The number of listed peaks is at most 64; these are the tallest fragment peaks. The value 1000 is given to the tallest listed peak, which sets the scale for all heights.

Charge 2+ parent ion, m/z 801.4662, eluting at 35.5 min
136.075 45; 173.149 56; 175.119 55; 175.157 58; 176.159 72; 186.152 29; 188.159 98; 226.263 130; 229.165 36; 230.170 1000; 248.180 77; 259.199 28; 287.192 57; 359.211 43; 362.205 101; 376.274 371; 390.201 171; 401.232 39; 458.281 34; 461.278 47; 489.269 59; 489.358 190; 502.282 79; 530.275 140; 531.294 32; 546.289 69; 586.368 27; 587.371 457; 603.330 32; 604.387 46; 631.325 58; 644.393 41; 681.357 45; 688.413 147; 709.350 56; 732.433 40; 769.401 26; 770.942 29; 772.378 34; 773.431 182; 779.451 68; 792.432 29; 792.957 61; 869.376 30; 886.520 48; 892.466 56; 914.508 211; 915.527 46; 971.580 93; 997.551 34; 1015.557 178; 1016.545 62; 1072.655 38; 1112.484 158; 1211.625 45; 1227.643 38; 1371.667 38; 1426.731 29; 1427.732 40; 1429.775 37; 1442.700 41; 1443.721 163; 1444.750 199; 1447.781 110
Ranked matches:
1) [TMT6plex]-GNETGLITPNK[TMT6plex] (very strong, 99%)
Modified residues: a TMT 6/10/11-plex tag on the N-terminus and a TMT 6/10/11-plex tag on K11 | Precursor mass error: -0.7 ppm | Explained intensity: 48% | Backbone bonds with an ion: 7 of 10 | From protein: Breast cancer type 1 susceptibility protein (BRCA1, P38398) | Residues: 960-970
Ion assignments:
- 230.170: tag ion
- 587.371: y3
- 376.274: y1
- 914.508: b7
- 1015.557: b8
- 688.413: y4
- 530.275: b3
- 502.282: a3
- 792.957: precursor-NH3++
- 631.325: b4
- 287.192: b1
- 886.520: a7
- 401.232: b2
- 1072.655: y8
- 997.551: b8-H2O
- 603.330: a4
- 259.199: a1

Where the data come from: The sample was sourced from Homo sapiens. Conditions of this sample: strain: SaOS-2; material: osteosarcoma cells; tmt mix: MST4 overexpression and empty vector control, three replicates each. The protease used was trypsin. Instrument used: Orbitrap Fusion. Fragmentation used: HCD.